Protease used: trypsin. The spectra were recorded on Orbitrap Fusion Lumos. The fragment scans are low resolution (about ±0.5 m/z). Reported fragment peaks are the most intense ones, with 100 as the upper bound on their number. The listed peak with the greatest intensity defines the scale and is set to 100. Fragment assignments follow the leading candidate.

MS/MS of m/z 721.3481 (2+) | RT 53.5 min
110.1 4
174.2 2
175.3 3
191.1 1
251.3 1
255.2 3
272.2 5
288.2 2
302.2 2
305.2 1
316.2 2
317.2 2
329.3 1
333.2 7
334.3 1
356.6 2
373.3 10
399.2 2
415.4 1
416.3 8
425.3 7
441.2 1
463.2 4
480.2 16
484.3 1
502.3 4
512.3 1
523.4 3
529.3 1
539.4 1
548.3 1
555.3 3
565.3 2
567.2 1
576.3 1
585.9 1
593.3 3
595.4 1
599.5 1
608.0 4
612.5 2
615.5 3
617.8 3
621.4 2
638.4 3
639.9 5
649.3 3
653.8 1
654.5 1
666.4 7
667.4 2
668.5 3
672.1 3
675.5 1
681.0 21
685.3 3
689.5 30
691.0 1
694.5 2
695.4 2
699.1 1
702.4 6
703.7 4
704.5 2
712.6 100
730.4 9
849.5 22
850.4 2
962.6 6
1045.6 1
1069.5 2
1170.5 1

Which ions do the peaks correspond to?
175.3 y1+ +R; 272.2 y2+ +P; 373.3 y3+ +T; 502.3 y4+ +E; 615.5 y5+ +L; 849.5 y7+ +HP; 425.3 y7++; 962.6 y8+ +L; 555.3 y9++ +M[+15.9949]; 612.5 y10++ +N; 333.2 b2+ +W[+31.9898]N; 480.2 b3+ +M[+15.9949]; 593.3 b4+ +L; 730.4 b5+ +H; 255.2 y2-NH3+; 416.3 y7-H2O++; 316.2 b2-NH3+; 463.2 b3-NH3+; 702.4 a5+; 712.6 p-H2O++; 110.1 immonium H; 850.4 y7+ M+1

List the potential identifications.
W[+31.9898]NM[+15.9949]LHPLETPR (high)

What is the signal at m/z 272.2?
You are looking at y2+ at m/z 272.2, which corresponds to the last 2 residues (PR), charge 1+.

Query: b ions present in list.
b2, b3, b4 and b5.

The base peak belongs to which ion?
The ion p-H2O++ gives the peak at m/z 712.6; it corresponds to the whole peptide after loss of water.

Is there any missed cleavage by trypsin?
Missed cleavages: none.